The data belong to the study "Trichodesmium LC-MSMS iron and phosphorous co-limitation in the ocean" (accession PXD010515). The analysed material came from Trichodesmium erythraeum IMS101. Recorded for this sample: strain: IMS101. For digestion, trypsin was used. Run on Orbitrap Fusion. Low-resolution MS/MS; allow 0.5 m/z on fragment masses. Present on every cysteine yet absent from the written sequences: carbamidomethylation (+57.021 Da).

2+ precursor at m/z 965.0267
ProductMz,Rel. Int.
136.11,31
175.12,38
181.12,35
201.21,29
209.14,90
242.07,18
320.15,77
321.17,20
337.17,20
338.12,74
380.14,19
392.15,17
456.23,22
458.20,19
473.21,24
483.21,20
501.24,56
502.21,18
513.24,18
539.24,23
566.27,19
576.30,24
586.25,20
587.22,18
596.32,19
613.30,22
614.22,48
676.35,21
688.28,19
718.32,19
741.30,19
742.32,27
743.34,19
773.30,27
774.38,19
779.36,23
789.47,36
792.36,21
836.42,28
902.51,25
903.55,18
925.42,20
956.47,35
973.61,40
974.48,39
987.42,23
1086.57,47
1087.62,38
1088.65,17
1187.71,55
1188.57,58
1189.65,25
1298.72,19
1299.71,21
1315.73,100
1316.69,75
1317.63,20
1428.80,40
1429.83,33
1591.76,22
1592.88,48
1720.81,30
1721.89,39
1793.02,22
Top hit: HAEYIQTLALLTASIER, firm, 99%
Mass error: +1.1 ppm | Intensity explained: 60% | Organism: Trichodesmium erythraeum | Order not fixed by the main ion series: H1-A2, T12-E16
Fragment assignments: 175.12 -> y1 | 676.35 -> y6 | 789.47 -> y7 | 902.51 -> y8 | 973.61 -> y9 | 1086.57 -> y10 | 1187.71 -> y11 | 1315.73 -> y12 | 1428.80 -> y13 | 1591.76 -> y14 | 1720.81 -> y15 | 209.14 -> b2 | 338.12 -> b3 | 501.24 -> b4 | 614.22 -> b5 | 742.32 -> b6 | 1298.72 -> y12-NH3 | 320.15 -> b3-H2O | 483.21 -> b4-H2O | 596.32 -> b5-H2O | 181.12 -> a2 | 473.21 -> a4 | 586.25 -> a5 | 136.11 -> imm. Y | 502.21 -> b4 isotope | 903.55 -> y8 isotope | 1087.62 -> y10 isotope | 1316.69 -> y12 isotope | 1429.83 -> y13 isotope | 1721.89 -> y15 isotope